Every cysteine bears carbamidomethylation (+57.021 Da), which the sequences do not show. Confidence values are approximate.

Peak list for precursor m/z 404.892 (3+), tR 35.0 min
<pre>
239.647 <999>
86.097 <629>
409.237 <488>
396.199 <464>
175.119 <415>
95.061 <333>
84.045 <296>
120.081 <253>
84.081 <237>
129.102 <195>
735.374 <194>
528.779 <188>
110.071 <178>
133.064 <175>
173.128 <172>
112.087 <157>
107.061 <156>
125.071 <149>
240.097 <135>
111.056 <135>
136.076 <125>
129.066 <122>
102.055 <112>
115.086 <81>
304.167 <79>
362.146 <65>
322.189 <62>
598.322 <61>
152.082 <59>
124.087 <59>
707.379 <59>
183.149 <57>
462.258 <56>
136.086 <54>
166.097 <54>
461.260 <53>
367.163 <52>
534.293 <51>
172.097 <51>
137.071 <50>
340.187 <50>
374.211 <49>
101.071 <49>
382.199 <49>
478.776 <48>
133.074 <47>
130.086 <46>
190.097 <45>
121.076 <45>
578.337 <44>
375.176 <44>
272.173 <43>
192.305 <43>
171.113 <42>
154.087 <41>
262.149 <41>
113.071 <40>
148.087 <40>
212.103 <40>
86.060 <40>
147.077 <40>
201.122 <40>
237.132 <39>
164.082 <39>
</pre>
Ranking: {"[-17.0265]-QQRPLEFRR": "good"}
PTMs: cyclisation to pyroglutamate on the N-terminus
Formula: C53H85N19O14
Theoretical neutral mass: 1211.6523 Da
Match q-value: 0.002
Residues the ladder does not order: Q1-Q2, P4-L5, F7-R8
Peak labels:
m/z 175.12: y1
m/z 239.65: y3(2+)
m/z 304.17: y4(2+)
m/z 409.24: y6(2+)
m/z 240.10: b2
m/z 396.20: b3
m/z 735.37: b6
m/z 461.26: y3-NH3
m/z 478.78: y7-NH3(2+)
m/z 84.05: a1
m/z 212.10: a2
m/z 707.38: a6
m/z 340.19: internal PLE
m/z 86.10: imm L/I
m/z 101.07: imm Q
m/z 102.06: imm E
m/z 112.09: imm R-NH3
m/z 120.08: imm F

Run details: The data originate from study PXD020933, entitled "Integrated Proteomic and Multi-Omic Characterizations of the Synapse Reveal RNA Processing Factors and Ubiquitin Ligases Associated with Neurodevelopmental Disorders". Organisms in this study: Homo sapiens and Mus musculus. Sample details: material: cortex; genotype: wild type; treatment: immunoprecipitation with anti-DDX3X; time: adult; extract: immunoprecipitate. Proteins were digested with trypsin. Fragmentation by HCD; spectra measured on Q Exactive.